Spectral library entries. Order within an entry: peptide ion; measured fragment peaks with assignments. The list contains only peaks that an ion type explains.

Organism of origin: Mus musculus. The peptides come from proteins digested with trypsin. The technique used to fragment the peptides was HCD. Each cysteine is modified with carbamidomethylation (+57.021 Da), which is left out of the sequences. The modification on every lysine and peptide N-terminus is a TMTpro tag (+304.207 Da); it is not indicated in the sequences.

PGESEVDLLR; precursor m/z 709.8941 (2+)
- 158.092; 11 = y_1-NH3+
- 175.119; 76 = y_1+
- 271.177; 15 = y_2-NH3+
- 305.214; 24 = cleaved tag
- 401.287; 100 = y_3+
- 588.330; 24 = b_3+
- 615.382; 13 = y_5+
- 804.404; 22 = b_5+
- 831.456; 19 = y_7+
- 1018.503; 57 = b_7+
- 1131.585; 7 = b_8+
Confidence: 98%